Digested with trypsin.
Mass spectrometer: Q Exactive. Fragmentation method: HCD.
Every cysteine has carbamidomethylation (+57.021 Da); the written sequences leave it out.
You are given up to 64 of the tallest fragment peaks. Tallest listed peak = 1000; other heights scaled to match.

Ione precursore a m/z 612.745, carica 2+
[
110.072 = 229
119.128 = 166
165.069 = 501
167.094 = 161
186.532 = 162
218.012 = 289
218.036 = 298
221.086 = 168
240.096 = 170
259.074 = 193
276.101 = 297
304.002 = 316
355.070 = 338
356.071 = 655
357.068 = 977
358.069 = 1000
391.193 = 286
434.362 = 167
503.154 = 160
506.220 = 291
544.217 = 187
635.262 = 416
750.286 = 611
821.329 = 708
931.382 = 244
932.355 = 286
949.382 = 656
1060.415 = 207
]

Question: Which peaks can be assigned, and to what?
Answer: y7 = 821.329 | y8 = 949.382 | y6 = 750.286 | y5 = 635.262 | b2 = 276.101 | y4 = 506.220 | y8-NH3 = 932.355 | y3 = 391.193 | y8-H2O = 931.382 | y9-NH3 = 1060.415 | b2-NH3 = 259.074

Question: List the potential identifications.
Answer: {"M[+15.9949]QQADEDSER": "99%"}

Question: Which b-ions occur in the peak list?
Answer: b2.

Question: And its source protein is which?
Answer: Interferon-induced protein with tetratricopeptide repeats 2 (IFIT2, P09913), residues 446 to 455.